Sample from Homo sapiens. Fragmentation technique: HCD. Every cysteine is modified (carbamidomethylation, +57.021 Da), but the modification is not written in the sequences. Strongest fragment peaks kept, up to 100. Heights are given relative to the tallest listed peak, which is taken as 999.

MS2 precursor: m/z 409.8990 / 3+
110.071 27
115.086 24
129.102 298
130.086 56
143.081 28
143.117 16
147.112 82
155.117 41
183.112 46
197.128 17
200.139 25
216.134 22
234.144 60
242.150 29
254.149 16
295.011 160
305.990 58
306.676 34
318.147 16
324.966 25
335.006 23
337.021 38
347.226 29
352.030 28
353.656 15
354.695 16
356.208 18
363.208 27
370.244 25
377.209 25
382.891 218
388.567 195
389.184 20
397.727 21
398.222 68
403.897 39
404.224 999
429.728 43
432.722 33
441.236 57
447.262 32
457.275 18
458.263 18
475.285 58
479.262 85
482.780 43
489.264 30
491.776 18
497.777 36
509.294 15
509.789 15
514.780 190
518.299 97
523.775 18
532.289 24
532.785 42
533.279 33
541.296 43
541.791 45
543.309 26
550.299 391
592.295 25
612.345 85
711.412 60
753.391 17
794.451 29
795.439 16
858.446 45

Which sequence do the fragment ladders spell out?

Precursor m/z 409.8990 at 3+ works out to 1226.675 Da neutral mass.

y fragments, read from the C-terminus, starting with one water and one proton (19.018):
y1 147.112: +128.094 = K
y2 234.144: +87.032 = S
y3 347.226: +113.082 = L/I
y4 475.285: +128.059 = Q
y5 612.345: +137.060 = H
y6 711.412: +99.067 = V
y7 858.446: +147.034 = M(+15.99)
Difference between MH+ and the last y ion: 369.24 = an open gap

We read the b series from the N-terminus, starting from a proton (1.007):
b2 200.139: +199.132 = maybe A + K; order not shown
b4 370.244: +170.105 = maybe A + V, or G + L/I; order not shown

That gives (199.132 Da)(170.105 Da)M(+15.99)VHQLSK; these steps do not settle the rest. I and L are not distinguished.

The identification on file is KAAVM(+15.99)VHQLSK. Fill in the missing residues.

KA weighs 199.132, for the gap of 199.132.
AV weighs 170.106, for the gap of 170.105.
Calculated mass 1226.681 Da; observed 1226.675 Da.

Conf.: 99%
Peak annotations: 110.071 = H immonium, 115.086 = int(AA-CO), 129.102 = y1-H2O, 130.086 = y1-NH3, 143.081 = int(AA), 147.112 = y1, 183.112 = b2-NH3, 200.139 = b2, 216.134 = y2-H2O, 234.144 = y2, 242.150 = int(QL), 254.149 = b3-NH3, 306.676 = y5 2+, 318.147 = int(AVM(+15.99)), 347.226 = y3, 356.208 = y6 2+, 370.244 = b4, 377.209 = b7 2+, 388.567 = precursor-CH4SO 3+, 389.184 = int(AAVM(+15.99)), 397.727 = y7-CH4SO 2+, 403.897 = precursor-H2O 3+, 404.224 = precursor-NH3 3+, 429.728 = y7 2+, 432.722 = b8-NH3 2+, 441.236 = b8 2+, 447.262 = y8-CH4SO 2+, 457.275 = y4-H2O, 458.263 = y4-NH3, 475.285 = y4, 479.262 = y8 2+, 482.780 = y9-CH4SO 2+, 489.264 = b9-NH3 2+, 497.777 = b9 2+, 514.780 = y9 2+, 518.299 = y10-CH4SO 2+, 532.289 = b10-H2O 2+, 532.785 = b10-NH3 2+, 541.296 = b10 2+, 541.791 = y10-NH3 2+, 550.299 = y10 2+, 612.345 = y5, 711.412 = y6, 794.451 = y7-CH4SO, 858.446 = y7